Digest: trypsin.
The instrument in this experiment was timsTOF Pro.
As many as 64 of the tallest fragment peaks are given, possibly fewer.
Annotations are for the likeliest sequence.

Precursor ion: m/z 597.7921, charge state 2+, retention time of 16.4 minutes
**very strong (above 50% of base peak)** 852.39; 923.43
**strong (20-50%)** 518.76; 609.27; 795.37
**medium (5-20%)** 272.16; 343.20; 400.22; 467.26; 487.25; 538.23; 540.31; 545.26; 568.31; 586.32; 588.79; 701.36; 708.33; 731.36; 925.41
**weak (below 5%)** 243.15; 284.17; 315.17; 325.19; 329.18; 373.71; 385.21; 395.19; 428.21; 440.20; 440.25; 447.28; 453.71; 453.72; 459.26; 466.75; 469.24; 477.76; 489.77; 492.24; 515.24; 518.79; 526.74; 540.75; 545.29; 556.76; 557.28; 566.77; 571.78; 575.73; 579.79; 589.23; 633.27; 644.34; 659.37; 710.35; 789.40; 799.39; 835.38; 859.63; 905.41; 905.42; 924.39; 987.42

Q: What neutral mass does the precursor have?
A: It comes to 1193.570 Da, via (m/z − 1.00728) × 2.

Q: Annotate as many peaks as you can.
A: 538.23 (y4); 609.27 (y5 +A); 708.33 (y6 +V); 795.37 (y7 +S); 852.39 (y8 +G); 923.43 (y9 +A); 518.76 (y10(2+) +L); 272.16 (b3 +SAL); 343.20 (b4 +A); 400.22 (b5 +G); 487.25 (b6 +S); 586.32 (b7 +V); 644.34 (y6-CH4SO); 731.36 (y7-CH4SO); 905.41 (y9-H2O); 453.71 (y9-NH3(2+)); 325.19 (b4-H2O); 469.24 (b6-H2O); 568.31 (b7-H2O); 588.79 (precursor-H2O(2+)); 315.17 (AGSV internal); 329.18 (LAGS internal)

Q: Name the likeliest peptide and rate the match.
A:
- SALAGSVATM[Oxidation]DR (very strong, 99%)